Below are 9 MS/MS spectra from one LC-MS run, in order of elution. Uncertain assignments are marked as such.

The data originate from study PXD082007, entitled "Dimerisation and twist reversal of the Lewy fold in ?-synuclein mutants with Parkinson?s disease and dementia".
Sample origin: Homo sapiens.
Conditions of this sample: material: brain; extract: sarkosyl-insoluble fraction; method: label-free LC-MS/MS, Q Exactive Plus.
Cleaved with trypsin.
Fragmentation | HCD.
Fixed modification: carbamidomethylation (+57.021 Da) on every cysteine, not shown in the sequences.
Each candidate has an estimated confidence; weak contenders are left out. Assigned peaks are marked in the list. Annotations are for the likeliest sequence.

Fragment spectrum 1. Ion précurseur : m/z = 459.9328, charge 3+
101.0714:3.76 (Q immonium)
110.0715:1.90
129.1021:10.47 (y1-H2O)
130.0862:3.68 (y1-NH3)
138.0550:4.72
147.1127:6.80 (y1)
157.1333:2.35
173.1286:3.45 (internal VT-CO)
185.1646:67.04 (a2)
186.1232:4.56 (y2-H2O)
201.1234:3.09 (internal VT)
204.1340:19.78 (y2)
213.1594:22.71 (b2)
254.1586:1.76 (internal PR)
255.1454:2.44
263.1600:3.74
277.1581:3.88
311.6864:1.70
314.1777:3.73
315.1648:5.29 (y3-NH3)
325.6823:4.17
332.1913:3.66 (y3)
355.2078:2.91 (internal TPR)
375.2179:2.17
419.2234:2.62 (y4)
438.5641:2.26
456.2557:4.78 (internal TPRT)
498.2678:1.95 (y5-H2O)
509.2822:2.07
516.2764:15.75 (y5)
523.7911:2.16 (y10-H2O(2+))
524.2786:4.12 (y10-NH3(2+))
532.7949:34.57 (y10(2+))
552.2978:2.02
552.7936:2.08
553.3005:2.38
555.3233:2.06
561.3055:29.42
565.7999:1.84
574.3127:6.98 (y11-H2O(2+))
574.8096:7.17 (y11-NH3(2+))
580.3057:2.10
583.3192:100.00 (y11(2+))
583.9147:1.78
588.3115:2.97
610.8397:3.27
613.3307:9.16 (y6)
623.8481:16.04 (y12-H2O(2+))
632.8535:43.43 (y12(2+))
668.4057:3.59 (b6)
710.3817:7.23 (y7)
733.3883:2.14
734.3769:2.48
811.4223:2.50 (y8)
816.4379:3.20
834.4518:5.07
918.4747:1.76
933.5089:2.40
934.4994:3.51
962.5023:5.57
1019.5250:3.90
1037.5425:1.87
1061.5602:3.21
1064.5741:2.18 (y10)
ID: IVTPRTPPPSQGK
Assignment confidence: near certain
PTMs: none
Chemical formula: C61H104N18O18
Mass error: -0.7 ppm
Explained intensity: 78%
From protein: Myelin basic protein (MBP, P02686)

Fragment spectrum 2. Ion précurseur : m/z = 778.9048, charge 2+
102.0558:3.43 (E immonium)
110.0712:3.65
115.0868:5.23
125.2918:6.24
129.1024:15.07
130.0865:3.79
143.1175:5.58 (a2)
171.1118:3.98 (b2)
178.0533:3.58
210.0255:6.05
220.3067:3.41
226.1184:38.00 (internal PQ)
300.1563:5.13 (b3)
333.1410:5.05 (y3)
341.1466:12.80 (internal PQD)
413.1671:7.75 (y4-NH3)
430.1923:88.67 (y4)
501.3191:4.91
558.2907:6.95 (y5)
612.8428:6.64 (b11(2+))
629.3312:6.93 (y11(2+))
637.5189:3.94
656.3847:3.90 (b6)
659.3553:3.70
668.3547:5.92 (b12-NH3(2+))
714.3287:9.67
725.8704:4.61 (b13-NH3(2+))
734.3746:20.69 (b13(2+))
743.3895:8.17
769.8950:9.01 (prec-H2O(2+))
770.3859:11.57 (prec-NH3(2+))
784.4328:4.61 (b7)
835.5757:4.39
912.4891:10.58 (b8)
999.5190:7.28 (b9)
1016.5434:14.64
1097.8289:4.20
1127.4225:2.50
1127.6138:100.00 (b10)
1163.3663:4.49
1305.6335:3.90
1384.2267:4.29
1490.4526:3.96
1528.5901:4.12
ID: GLELRSQQSKPQDA
Assignment confidence: near certain
PTMs: none
Chemical formula: C64H109N21O24
Mass error: -0.2 ppm
Explained intensity: 75%
From protein: Presequence protease, mitochondrial (PITRM1, Q5JRX3)

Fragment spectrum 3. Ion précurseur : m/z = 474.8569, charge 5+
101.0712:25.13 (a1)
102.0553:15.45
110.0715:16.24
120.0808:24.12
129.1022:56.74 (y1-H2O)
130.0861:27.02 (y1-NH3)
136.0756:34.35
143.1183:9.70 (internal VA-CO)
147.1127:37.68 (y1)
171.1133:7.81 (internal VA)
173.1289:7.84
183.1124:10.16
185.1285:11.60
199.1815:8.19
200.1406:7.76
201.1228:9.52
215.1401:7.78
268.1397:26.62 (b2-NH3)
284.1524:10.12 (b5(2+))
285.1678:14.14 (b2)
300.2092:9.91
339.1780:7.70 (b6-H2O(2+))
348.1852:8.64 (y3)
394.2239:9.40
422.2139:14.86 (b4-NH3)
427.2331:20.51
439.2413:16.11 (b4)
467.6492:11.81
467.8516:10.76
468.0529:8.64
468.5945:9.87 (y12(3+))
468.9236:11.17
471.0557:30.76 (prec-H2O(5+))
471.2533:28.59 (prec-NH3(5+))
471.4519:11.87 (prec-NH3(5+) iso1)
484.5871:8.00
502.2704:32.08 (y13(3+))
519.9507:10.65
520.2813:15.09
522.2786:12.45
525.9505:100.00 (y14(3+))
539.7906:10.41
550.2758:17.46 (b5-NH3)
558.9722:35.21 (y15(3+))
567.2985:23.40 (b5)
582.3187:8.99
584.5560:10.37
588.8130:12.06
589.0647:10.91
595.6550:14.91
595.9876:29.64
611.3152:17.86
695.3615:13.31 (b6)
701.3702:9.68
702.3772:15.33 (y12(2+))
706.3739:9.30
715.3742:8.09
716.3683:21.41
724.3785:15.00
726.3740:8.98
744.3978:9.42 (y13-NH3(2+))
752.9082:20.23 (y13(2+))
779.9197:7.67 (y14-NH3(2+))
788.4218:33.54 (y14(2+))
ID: QRPGQQVATCVRLLGRNSNSK as its M+1 isotope
Assignment confidence: very likely
PTMs: only the fixed ones
Chemical formula: C96H169N37O31S
Explained intensity: 58%
From protein: Cold shock domain-containing protein E1 (CSDE1, O75534)

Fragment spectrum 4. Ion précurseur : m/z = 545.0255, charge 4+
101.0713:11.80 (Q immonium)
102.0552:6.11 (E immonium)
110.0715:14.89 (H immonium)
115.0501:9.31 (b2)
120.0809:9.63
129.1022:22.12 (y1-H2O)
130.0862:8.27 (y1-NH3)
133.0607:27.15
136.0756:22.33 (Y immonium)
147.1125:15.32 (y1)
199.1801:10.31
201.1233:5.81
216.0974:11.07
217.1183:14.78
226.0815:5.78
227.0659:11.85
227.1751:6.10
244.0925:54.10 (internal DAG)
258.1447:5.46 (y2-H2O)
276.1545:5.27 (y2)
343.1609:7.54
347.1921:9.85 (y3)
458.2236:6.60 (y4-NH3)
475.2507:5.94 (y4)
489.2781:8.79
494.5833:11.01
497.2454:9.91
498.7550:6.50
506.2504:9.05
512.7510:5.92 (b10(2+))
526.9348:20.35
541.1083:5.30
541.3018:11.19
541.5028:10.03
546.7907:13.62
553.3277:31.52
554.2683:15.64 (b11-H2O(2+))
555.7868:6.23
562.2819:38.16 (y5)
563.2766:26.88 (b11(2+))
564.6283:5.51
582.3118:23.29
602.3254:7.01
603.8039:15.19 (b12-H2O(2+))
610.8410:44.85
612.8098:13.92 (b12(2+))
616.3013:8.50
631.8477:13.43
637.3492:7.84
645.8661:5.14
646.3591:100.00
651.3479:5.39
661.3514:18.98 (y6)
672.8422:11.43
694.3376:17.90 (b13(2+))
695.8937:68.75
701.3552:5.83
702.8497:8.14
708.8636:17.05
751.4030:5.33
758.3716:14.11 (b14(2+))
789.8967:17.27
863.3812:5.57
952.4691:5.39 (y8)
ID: GGPYRLDAGHTVYQVSQAEK as its M+1 isotope
Assignment confidence: near certain
PTMs: none
Chemical formula: C95H146N28O31
Explained intensity: 38%
From protein: von Willebrand factor A domain-containing protein 8 (VWA8, A3KMH1)

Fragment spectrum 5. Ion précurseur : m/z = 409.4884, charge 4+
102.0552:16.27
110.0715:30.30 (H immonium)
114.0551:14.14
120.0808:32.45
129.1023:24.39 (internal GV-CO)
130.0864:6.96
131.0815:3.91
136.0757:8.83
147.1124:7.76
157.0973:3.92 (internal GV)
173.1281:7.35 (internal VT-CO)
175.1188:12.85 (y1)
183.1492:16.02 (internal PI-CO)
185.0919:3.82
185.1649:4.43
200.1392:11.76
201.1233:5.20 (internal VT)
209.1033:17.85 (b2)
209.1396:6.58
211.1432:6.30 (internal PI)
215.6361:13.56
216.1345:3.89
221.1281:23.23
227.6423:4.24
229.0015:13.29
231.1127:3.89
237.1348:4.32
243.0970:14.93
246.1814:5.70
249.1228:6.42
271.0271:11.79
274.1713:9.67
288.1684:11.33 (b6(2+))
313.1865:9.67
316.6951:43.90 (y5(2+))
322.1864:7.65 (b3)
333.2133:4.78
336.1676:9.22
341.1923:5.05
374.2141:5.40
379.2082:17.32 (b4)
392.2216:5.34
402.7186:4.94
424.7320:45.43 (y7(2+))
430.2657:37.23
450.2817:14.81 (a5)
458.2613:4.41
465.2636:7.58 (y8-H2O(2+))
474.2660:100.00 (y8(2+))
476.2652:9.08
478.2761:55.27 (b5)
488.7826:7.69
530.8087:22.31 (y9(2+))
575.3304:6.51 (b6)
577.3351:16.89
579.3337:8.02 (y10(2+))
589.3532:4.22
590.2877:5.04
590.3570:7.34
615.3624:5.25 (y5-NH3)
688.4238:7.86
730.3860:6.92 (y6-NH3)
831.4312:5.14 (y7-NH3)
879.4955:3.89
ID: AHLGVPIVTDSTLRR
Assignment confidence: near certain
PTMs: none
Chemical formula: C71H123N23O21
Mass error: -1.2 ppm
Explained intensity: 56%
From protein: Syntaxin-binding protein 1 (STXBP1, P61764)

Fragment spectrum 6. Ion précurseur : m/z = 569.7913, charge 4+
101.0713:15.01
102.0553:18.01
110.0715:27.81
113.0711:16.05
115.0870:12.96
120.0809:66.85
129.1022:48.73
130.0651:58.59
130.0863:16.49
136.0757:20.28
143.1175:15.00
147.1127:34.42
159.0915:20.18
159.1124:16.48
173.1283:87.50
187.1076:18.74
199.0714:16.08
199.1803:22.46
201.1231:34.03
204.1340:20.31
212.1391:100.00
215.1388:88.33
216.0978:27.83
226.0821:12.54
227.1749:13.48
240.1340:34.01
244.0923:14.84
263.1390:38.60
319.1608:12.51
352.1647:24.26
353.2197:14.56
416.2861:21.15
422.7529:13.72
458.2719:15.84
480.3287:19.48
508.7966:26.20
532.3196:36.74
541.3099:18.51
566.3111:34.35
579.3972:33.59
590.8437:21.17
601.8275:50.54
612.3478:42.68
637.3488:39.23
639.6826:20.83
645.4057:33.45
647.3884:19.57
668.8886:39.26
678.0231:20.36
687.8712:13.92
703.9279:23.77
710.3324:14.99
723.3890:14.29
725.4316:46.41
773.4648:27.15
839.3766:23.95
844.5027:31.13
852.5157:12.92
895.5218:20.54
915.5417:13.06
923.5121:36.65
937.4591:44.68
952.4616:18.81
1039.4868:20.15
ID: none found

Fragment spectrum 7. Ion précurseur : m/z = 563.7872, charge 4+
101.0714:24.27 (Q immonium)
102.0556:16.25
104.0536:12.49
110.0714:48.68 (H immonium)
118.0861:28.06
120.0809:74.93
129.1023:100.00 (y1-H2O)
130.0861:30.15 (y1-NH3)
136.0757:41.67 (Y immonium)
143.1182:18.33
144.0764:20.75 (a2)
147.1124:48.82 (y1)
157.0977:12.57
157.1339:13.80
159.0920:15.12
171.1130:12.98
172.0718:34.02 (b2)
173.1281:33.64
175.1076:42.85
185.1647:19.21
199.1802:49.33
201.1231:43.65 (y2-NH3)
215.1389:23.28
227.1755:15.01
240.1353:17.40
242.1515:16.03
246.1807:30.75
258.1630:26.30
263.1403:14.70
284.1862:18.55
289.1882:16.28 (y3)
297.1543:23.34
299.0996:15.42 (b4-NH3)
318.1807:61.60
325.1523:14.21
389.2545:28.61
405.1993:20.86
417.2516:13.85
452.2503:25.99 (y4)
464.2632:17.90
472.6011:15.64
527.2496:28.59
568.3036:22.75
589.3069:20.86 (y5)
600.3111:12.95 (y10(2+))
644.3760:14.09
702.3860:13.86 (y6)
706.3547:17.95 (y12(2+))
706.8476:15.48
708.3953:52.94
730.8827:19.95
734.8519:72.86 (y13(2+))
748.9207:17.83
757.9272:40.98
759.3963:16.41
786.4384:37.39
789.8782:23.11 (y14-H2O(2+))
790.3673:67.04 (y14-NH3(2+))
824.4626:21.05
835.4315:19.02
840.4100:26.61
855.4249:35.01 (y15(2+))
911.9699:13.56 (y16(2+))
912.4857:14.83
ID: NGGSLLIQGPDHCSLLHYAAK as its M+1 isotope
Assignment confidence: near certain
PTMs: only the fixed ones
Chemical formula: C98H155N29O30S
Explained intensity: 41%
From protein: Diacylglycerol kinase iota (DGKI, O75912)

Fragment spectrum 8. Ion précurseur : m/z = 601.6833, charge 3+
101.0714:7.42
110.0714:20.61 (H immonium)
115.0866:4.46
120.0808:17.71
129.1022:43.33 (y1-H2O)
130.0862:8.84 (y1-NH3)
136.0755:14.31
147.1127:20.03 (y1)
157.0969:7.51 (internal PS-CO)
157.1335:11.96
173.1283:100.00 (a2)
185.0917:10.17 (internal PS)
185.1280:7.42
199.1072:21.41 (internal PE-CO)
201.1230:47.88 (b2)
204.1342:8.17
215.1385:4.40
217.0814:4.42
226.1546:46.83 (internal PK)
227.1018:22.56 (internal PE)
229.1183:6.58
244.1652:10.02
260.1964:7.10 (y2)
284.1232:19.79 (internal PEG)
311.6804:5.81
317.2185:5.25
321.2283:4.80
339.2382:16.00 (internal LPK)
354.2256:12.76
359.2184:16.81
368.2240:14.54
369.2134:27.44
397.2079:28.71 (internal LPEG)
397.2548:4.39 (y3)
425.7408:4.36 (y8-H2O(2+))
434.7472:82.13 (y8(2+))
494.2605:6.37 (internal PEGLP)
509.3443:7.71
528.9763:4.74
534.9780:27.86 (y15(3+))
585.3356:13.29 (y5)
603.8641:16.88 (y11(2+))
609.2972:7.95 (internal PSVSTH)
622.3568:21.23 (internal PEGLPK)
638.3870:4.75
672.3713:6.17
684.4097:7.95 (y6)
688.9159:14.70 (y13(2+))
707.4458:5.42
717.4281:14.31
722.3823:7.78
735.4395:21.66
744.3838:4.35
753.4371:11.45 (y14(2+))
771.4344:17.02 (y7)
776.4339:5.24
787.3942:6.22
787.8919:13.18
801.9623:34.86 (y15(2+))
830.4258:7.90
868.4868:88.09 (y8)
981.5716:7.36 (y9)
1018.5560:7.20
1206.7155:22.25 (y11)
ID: SLPEGLPKIPSVSTHIK
Assignment confidence: near certain
PTMs: none
Chemical formula: C82H139N21O24
Mass error: -1.2 ppm
Explained intensity: 73%
From protein: Neurofilament heavy polypeptide (NEFH, P12036)

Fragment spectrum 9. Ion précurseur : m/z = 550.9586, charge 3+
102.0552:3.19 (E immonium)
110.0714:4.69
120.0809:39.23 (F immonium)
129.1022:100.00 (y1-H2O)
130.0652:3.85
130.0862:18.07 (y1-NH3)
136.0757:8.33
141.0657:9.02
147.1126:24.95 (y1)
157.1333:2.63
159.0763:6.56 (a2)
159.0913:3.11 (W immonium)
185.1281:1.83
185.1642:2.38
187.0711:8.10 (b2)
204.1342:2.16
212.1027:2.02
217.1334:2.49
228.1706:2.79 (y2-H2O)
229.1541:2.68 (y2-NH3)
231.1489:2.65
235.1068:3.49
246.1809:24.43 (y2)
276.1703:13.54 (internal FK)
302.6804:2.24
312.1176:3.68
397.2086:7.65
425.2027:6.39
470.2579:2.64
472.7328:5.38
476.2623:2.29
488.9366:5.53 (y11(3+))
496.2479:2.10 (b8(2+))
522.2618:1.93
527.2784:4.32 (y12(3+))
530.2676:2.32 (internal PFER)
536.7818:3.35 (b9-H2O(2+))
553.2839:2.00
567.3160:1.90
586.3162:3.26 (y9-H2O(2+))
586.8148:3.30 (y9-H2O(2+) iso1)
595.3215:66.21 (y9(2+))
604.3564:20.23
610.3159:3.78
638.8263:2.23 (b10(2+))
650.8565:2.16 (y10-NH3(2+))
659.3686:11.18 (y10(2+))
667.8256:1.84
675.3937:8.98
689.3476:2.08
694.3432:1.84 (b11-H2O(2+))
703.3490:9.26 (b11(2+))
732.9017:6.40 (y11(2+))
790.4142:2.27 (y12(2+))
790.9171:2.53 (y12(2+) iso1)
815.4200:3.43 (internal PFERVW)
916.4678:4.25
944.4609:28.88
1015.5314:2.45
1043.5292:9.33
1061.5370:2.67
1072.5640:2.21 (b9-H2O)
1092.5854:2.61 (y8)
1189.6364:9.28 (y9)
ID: ADFKPFERVWEVK
Assignment confidence: near certain
PTMs: none
Chemical formula: C79H115N19O20
Mass error: -1.6 ppm
Explained intensity: 70%
From protein: Reticulon-4 (RTN4, Q9NQC3)